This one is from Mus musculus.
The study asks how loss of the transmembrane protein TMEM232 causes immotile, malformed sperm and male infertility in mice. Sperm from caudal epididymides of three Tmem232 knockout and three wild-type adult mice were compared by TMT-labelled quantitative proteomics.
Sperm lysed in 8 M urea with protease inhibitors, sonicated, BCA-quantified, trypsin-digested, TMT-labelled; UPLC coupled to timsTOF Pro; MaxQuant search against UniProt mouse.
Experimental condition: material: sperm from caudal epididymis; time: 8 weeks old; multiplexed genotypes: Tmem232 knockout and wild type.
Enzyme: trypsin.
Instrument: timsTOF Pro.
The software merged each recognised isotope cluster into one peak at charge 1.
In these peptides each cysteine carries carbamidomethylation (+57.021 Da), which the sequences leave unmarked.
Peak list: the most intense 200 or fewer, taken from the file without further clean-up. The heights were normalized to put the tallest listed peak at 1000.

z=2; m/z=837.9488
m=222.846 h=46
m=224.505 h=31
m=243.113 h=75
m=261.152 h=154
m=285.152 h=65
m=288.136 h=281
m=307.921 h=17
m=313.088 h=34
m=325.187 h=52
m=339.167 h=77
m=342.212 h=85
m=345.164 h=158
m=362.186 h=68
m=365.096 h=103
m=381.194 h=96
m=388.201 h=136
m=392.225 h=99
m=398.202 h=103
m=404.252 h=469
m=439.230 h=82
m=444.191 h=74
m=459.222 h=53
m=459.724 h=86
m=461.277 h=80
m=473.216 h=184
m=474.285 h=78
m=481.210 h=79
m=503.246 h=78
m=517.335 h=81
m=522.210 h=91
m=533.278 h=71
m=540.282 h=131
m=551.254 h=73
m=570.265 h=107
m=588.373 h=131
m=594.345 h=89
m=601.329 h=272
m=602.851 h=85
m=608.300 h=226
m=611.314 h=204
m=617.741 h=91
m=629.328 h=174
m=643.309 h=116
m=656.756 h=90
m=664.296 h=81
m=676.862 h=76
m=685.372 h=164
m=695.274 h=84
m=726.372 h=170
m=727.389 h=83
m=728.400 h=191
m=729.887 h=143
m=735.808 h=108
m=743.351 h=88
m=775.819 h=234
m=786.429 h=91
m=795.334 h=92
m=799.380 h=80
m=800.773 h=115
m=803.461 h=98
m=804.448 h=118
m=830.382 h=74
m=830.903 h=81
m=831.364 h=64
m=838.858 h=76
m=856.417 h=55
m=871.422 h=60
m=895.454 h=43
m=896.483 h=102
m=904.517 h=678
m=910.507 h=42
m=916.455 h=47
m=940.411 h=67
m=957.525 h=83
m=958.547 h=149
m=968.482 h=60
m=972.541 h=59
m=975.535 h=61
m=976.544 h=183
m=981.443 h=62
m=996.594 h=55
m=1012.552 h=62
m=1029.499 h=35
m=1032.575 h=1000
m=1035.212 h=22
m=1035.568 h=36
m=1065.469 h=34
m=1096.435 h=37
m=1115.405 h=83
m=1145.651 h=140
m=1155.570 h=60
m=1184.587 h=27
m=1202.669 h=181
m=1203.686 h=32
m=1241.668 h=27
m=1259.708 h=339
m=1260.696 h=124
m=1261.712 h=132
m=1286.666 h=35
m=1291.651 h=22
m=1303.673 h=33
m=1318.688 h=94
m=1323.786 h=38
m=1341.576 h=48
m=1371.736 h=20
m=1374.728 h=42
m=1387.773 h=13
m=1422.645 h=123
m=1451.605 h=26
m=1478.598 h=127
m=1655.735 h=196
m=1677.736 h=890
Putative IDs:
1. GMVQGGLGATQSALVGTK	0.99
Modified residues: none
Formula: C70H123N21O24S
Precursor error: +3.6 ppm
Intensity explained: 31%
Backbone bonds with an ion: 11 of 17
Source protein: Perilipin-4 (Plin4, O88492)
Location: 114-131
Species: Mus musculus
Ions assigned:
y11 1032.575
y9 904.517
y4 404.252
y14 1259.708
b3 288.136
b5 473.216
y13 1202.669
y15-H2O^2 685.372
y12 1145.651
y6 588.373
y8 803.461
y8-NH3 786.429
y10-H2O 957.525
y5 517.335
y10 975.535
y14-H2O 1241.668
y15 1387.773